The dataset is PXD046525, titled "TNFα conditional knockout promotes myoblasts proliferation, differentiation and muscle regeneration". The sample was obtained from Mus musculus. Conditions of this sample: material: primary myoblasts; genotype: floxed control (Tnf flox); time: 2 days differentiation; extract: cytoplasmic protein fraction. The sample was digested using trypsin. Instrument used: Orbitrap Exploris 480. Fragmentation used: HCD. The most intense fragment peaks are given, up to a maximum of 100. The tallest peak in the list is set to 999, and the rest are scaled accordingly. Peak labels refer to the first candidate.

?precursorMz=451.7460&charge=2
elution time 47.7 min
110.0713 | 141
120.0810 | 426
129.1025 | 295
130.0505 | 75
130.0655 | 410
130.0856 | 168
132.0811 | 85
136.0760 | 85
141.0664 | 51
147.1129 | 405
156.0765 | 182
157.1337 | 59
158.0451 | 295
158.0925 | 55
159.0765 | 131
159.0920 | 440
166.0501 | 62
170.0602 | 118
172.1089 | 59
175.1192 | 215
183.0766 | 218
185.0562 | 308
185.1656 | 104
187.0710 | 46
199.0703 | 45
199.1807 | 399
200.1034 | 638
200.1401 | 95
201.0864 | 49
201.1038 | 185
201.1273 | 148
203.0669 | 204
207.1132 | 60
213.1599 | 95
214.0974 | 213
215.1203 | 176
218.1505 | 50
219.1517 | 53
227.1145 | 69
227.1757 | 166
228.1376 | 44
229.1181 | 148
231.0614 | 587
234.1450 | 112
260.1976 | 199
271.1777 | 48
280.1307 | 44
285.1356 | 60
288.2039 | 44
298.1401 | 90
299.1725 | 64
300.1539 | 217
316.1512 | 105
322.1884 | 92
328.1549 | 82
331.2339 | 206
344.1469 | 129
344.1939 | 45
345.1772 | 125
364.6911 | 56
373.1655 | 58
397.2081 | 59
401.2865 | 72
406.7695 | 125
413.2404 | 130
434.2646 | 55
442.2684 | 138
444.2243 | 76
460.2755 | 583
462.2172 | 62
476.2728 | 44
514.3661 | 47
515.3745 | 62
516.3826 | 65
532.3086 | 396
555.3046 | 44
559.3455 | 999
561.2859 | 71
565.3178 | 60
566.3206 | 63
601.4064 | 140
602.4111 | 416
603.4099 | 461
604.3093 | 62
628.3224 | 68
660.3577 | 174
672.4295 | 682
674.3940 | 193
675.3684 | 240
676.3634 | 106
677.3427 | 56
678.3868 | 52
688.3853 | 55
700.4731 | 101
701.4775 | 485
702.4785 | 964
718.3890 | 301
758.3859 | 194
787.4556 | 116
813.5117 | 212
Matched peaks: {"147.1129": "y1+", "260.1976": "y2+", "331.2339": "y3+", "460.2755": "y4+", "559.3455": "y5+", "672.4295": "y6+", "787.4556": "y7+", "231.0614": "b2+", "344.1469": "b3+", "129.1025": "y1-H2O+", "130.0856": "y1-NH3+", "442.2684": "y4-H2O+", "203.0669": "a2+", "316.1512": "a3+", "300.1539": "internal VEA", "413.2404": "internal LVEA"}
Assignment: N[+0.9840]DLVEALK (99%)
Elemental formula: C39H67N9O15 | Bond coverage: 7 of 7 | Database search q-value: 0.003 | Neutral mass: 901.477 Da | Order not shown by the fragments: none